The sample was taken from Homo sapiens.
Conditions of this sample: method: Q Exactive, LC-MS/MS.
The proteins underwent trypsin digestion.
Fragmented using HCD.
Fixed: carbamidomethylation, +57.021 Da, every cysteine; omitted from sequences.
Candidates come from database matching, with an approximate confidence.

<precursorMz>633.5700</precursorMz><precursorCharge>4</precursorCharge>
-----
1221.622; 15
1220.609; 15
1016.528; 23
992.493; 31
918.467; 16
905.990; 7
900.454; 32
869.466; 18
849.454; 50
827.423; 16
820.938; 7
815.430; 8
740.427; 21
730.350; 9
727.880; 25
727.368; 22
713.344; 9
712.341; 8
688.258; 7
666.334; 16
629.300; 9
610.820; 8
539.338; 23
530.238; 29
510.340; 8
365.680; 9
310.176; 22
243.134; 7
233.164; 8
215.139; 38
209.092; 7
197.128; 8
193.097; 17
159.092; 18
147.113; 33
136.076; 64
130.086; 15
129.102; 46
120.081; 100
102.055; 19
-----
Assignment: EFDRVTLGYTQGFFETEHLLK via the M+1 peak (0.85); else other (0.15)
Formula: C117H172N28O35 | Matched intensity: 65% | Protein's organism: Homo sapiens
Peak annotations: {"120.081": "Imm-F", "136.076": "Imm-Y", "129.102": "y1-H2O", "215.139": "internal TL", "147.113": "y1", "900.454": "b8-H2O", "530.238": "b4-H2O", "1016.528": "y8", "740.427": "y6", "102.055": "a1", "869.466": "y7", "918.467": "b8", "666.334": "y11-NH3++", "130.086": "y1-NH3", "1221.622": "y10 13C", "1220.609": "y10", "365.680": "b6-H2O++", "629.300": "b5-H2O", "730.350": "b6-H2O", "510.340": "y4", "610.820": "y10++", "197.128": "internal TL-H2O"}